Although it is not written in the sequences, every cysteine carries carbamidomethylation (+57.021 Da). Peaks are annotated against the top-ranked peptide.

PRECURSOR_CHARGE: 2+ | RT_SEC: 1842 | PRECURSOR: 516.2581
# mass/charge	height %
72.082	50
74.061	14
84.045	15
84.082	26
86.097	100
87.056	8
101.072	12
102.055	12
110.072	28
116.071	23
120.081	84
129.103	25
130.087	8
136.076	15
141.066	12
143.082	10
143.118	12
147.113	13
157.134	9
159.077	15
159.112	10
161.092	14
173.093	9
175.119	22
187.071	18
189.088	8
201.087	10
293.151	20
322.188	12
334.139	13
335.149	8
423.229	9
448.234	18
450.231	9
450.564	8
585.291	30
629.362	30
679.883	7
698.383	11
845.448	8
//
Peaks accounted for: 175.119 (y1), 335.149 (y2), 448.234 (y3), 585.291 (y4), 293.151 (y4²⁺), 698.383 (y5), 845.448 (y6), 423.229 (y6²⁺), 187.071 (b2), 334.139 (b3), 159.077 (a2), 84.045 (immonium E-H2O), 86.097 (immonium L/I), 102.055 (immonium E), 110.072 (immonium H), 120.081 (immonium F)
Candidate: GEFLHLCR
Confidence in the match: 99%
Monoisotopic mass: 1030.5018 Da
Explained intensity: 54%
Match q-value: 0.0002
Protein match: THO complex subunit 2 (THOC2, Q8NI27)
Protein's organism: Homo sapiens
Measured neutral mass: 1030.502 Da

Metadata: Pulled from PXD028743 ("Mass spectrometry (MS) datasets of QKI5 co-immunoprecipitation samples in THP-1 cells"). The sample was prepared from Homo sapiens. Sample details: strain: THP-1; material: nuclear lysate; treatment: anti-QKI5 immunoprecipitation. enzyme=trypsin. Fragmentation was carried out by HCD, with Q Exactive as the instrument.